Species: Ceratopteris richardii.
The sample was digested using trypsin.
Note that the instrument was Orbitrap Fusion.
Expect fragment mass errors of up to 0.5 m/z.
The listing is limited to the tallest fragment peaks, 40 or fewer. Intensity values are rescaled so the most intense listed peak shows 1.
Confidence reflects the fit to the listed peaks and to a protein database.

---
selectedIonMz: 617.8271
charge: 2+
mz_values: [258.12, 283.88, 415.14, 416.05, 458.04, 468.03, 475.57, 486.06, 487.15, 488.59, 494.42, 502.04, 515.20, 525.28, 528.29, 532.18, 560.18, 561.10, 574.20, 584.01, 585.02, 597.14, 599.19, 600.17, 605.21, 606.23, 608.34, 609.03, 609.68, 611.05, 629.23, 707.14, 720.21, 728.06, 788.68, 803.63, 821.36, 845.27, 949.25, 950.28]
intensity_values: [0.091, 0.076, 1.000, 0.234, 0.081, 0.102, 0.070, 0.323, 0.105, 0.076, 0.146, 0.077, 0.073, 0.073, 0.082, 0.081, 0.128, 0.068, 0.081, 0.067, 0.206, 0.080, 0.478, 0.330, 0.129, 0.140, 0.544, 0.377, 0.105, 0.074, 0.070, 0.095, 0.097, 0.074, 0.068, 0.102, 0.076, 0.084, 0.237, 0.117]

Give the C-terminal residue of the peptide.
Lysine, written K.

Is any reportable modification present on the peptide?
The answer is no.

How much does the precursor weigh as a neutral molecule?
First m/z − 1.00728, then × 2: 1233.640 Da.

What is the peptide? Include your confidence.
WVELFAVDQK [0.98]

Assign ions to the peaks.
b3: 415.14
p-H2O^2: 608.34
y8: 949.25
b3 iso1: 416.05
y5: 560.18
y8 iso1: 950.28
y6: 707.14
a2: 258.12
b7: 845.27
b4: 528.29
b6-H2O: 728.06

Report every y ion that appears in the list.
y5, y6 and y8.

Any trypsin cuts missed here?
Missed sites: 0.

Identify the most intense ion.
Peak at m/z 415.14, assigned b3: the first 3 residues (WVE), charge 1+.